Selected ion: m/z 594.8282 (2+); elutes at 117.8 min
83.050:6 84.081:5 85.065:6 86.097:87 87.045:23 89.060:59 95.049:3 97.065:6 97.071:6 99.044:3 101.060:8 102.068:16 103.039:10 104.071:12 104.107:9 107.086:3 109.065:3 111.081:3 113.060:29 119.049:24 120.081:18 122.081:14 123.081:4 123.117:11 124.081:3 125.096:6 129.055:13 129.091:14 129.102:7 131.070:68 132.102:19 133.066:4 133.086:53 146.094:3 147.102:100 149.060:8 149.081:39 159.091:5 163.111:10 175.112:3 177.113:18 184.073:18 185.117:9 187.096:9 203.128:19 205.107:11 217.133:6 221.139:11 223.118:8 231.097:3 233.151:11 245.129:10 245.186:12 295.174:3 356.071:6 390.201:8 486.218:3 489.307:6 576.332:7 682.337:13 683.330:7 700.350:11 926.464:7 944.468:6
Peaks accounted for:
* 86.097 = Imm-L/I
* 132.102 = y1
* 120.081 = Imm-F
* 682.337 = b6-H2O
* 245.186 = y2
* 700.350 = b6
* 683.330 = b6-NH3
* 926.464 = b8-H2O
* 944.468 = b8
* 489.307 = y4
* 486.218 = b4
Proposed peptide: QEIDITPFLL (90%)
Precursor error: -1.6 ppm | Share of listed intensity explained: 20% | Bonds covered: 4 of 9 | From protein: KICSTOR complex protein SZT2 (SZT2, Q5T011)

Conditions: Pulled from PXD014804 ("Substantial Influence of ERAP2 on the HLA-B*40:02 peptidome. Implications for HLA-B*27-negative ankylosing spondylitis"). Material from Homo sapiens was analysed. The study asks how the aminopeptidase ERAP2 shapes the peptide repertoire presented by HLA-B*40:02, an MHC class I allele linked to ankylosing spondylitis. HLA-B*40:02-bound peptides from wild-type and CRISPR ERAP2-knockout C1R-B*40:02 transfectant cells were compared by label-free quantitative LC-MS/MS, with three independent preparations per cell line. Sample conditions: strain: HMy2.C1R transfected with HLA-B*40:02; material: B lymphoblastoid cells; extract: HLA class I-bound peptides (W6/32 immunoaffinity, acid elution). Prep note: protease digestion skipped. Spectra were acquired by HCD fragmentation; the instrument was Q Exactive.